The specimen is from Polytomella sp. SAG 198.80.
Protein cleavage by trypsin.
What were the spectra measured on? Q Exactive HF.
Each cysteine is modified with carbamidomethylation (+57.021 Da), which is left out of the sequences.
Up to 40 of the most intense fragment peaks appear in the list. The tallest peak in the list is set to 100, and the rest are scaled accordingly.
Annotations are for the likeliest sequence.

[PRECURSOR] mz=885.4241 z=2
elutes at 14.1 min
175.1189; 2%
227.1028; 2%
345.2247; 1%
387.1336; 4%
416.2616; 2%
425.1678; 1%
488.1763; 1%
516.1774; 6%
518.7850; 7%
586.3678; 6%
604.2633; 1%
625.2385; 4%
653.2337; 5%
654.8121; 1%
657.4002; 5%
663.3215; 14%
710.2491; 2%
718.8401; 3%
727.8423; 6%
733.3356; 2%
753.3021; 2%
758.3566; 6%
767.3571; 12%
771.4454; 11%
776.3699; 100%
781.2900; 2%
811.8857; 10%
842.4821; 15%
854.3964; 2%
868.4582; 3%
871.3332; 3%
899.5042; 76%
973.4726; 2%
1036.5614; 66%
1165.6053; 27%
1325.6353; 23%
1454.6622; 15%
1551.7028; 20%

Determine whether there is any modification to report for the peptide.
No, there is none to report.

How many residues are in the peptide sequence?
17 residues.

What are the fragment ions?
175.1189  y1
227.1028  int. PE
345.2247  y3
387.1336  int. PEC
416.2616  y4
516.1774  int. PECE
518.7850  y11^2
586.3678  y6
653.2337  int. PECEH
654.8121  y13-17^2
657.4002  y7
663.3215  y13^2
718.8401  y14-18^2
727.8423  y14^2
767.3571  y15-18^2
771.4454  y8
776.3699  y15^2
811.8857  y16^2
842.4821  y9
871.3332  b7
899.5042  y10
1036.5614  y11
1165.6053  y12
1325.6353  y13

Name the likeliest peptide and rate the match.
FAPECEHGANAGLAVAR (0.99)